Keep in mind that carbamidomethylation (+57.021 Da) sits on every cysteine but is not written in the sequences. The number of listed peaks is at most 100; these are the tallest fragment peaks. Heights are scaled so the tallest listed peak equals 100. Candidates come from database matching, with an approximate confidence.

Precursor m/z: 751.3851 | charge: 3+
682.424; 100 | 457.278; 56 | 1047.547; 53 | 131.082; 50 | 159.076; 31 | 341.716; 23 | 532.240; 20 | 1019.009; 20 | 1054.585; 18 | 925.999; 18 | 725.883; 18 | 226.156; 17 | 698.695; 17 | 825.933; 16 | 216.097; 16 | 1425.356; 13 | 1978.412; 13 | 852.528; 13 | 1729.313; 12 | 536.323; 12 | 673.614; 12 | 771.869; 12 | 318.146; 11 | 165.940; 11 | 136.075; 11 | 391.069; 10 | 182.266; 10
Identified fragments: 131.08 = a2, 159.08 = b2, 216.10 = b3, 226.16 = int PK, 341.72 = y6^2+, 457.28 = y4, 682.42 = y6, 698.70 = y20^3+, 725.88 = y13^2+, 825.93 = y15^2+, 852.53 = y8, 926.00 = y17^2+, 1047.55 = y20^2+, 1054.59 = y10
Proposed sequence: SAGGESLSLHCVSDGIPKPNVK
ID confidence: 90%
Mods: only the fixed ones
Formula: C95H158N28O33S
Calculated monoisotopic mass: 2251.1267 Da
Error: +3.0 ppm
Share of listed intensity explained: 73%
Protein's organism: Mus musculus
Measured neutral mass: 2251.133 Da
Residues whose order the peaks leave open: S1-A2, G4-E5, S6-L7, S8-L9, H10-V12, S13-D14, G15-I16, P17-K18, P19-K22

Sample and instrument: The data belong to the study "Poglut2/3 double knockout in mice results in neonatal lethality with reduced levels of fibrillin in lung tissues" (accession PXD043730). Derived from Mus musculus. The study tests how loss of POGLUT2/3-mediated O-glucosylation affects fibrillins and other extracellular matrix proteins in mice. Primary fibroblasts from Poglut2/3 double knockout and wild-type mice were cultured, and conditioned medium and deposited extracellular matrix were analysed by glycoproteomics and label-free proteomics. Enzymatic digestion was performed using trypsin. Spectra were recorded on Q Exactive using HCD fragmentation.